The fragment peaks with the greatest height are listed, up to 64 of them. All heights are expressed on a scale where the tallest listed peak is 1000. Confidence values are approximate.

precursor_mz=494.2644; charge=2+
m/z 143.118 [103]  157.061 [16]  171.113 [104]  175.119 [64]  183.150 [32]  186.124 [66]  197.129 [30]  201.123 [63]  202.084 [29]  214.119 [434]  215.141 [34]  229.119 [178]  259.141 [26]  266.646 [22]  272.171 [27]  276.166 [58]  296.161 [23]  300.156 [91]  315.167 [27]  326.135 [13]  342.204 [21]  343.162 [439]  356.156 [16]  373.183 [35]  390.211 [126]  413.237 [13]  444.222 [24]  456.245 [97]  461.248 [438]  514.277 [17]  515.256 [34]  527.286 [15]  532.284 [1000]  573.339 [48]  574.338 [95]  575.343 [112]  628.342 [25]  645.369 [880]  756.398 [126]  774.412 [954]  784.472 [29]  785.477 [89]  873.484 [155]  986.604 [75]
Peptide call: (+43.01)-AVELAANTR
Probability: 90%
Other candidates: nothing close
Modified residues: carbamylation on the N-terminus
Monoisotopic mass: 986.5145 Da
Intensity explained: 84%
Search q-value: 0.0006
Neutral mass: 986.514 Da
Peak identities: 175.119 is y1; 186.124 is a2; 201.123 is VE-CO internal; 214.119 is b2; 229.119 is VE internal; 259.141 is y2-NH3; 266.646 is y5^2; 276.166 is y2; 315.167 is a3; 342.204 is VEL internal; 343.162 is b3; 373.183 is y3-NH3; 390.211 is y3; 444.222 is y4-NH3; 456.245 is b4; 461.248 is y4; 514.277 is y5-H2O; 515.256 is y5-NH3; 527.286 is b5; 532.284 is y5; 628.342 is y6-NH3; 645.369 is y6; 756.398 is y7-H2O; 774.412 is y7; 873.484 is y8

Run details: Species in the dataset: Spodoptera frugiperda and Trichoplusia ni. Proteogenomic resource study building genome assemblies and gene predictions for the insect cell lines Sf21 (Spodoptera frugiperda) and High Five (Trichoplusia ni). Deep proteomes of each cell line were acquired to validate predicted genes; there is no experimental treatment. Sample details: strain: High Five; material: cells; extract: tryptic peptides, high pH reversed-phase prefractionated; method: MaxQuant Andromeda peak list, HCD FTMS. Enzyme used for proteolysis: trypsin. Charge deconvolution was applied to those fragments whose charge was readable.